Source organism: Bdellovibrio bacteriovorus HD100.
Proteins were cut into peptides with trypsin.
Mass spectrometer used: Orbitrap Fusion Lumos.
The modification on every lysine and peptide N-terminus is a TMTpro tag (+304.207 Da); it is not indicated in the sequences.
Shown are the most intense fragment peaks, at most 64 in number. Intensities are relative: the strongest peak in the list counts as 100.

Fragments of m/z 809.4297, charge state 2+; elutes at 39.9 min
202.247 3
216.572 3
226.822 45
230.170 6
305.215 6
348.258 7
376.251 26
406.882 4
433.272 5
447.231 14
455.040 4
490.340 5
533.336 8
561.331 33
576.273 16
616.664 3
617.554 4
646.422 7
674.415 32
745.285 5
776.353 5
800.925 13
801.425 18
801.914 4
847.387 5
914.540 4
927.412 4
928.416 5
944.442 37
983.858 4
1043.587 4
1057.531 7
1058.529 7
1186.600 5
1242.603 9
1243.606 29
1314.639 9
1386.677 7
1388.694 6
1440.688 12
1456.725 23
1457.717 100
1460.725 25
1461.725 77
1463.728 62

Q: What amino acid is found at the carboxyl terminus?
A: R, arginine.

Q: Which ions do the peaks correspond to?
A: 305.215 tag ion; 348.258 a_1; 376.251 b_1; 433.272 b_2; 447.231 y_4; 533.336 a_3; 561.331 b_3; 576.273 y_5; 646.422 a_4; 674.415 b_4; 776.353 y_7; 847.387 y_8; 927.412 y_9-NH3; 944.442 y_9; 1057.531 y_10; 1058.529 y_10 M+1; 1242.603 y_12

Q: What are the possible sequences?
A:
* AGQLPAAEENGTR [99%]

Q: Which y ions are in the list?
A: y4, y5, y7, y8, y9, y10 and y12.

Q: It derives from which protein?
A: Metallo-beta-lactamase superfamily protein (Bd1301, Q6MNF6), residues 266 to 278.

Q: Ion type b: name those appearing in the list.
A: b1, b2, b3 and b4.

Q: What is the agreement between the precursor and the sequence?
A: Taking 809.4294 as the calculated m/z, the error equals +0.3 ppm.